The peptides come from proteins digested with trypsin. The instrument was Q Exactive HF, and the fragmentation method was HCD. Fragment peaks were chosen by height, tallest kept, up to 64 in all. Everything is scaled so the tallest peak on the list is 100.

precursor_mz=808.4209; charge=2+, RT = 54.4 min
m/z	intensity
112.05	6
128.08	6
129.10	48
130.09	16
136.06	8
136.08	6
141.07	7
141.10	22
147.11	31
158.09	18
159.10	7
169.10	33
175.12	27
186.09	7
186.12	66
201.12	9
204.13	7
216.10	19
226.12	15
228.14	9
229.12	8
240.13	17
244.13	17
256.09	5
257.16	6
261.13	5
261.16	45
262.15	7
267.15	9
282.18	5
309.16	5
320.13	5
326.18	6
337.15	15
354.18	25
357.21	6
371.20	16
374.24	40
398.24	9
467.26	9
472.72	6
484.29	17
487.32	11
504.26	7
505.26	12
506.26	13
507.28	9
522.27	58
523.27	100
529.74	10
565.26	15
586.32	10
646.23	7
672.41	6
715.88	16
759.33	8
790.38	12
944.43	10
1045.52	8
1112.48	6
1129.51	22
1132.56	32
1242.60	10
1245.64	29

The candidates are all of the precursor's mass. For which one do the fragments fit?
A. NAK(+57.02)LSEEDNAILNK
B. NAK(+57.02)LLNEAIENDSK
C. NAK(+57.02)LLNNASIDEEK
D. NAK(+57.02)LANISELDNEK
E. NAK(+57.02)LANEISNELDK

NAK(+57.02)LSEEDNAILNK, labeled A. The counts of b and y ions that match are 19 for A, 7 for B, 7 for C, 7 for D and 8 for E.

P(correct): 0.90
Peak identities: y1 (147.11); y2 (261.16); y3 (374.24); y4 (487.32); y6 (672.41); y9 (1045.52); y9++ (523.27); y10 (1132.56); y11 (1245.64); y12++ (715.88); b2 (186.09); b3 (371.20); b4 (484.29); b8 (944.43); b8++ (472.72); b9++ (529.74); b10 (1129.51); b10++ (565.26); b11 (1242.60); y1-H2O (129.10); y1-NH3 (130.09); y2-NH3 (244.13); y3-NH3 (357.21); b3-NH3 (354.18); b4-NH3 (467.26); b10-NH3 (1112.48); a2 (158.09); int(LS) (201.12); int(LN) (228.14); int(AK(+57.02)) (257.16)